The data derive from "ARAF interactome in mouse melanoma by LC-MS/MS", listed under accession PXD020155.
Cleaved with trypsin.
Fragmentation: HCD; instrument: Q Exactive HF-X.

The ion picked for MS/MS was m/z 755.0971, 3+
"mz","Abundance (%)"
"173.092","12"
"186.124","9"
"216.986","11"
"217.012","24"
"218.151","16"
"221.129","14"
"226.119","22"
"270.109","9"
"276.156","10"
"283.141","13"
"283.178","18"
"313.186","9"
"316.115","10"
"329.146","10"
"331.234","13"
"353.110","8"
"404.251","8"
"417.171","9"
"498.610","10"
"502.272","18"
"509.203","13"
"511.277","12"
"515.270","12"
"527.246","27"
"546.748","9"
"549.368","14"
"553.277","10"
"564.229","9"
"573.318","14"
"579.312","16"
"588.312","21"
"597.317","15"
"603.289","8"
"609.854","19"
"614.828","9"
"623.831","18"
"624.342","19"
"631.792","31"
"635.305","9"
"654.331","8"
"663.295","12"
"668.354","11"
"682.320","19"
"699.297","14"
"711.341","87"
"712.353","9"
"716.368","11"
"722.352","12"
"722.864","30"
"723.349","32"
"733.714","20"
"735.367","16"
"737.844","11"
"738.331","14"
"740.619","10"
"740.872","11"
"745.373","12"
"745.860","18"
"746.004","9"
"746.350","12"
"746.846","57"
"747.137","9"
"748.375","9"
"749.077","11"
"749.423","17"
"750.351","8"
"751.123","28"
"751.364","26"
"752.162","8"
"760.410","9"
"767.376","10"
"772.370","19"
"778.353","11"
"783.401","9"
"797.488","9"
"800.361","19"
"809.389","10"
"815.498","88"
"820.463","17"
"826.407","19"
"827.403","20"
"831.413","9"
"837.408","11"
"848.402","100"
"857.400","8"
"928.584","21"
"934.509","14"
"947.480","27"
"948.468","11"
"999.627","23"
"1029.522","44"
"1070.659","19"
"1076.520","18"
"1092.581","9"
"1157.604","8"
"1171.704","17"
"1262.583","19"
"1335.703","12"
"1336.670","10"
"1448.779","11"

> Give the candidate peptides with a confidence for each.
ATPRPTPVNSATAALPSKVKEK
How sure: 0.99

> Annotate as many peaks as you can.
173.092: b2, 276.156: y2, 313.186: int(PSK), 404.251: y3, 502.272: b10-H2O^2+, 511.277: b10^2+, 588.312: b12-H2O^2+, 597.317: b12^2+, 623.831: b13-H2O^2+, 624.342: b6, 668.354: b14^2+, 749.423: parent-NH3^3+, 797.488: y7-H2O, 815.498: y7, 820.463: b8, 928.584: y8, 934.509: b9, 999.627: y9, 1070.659: y10, 1092.581: b11, 1171.704: y11, 1335.703: b14, 1448.779: b15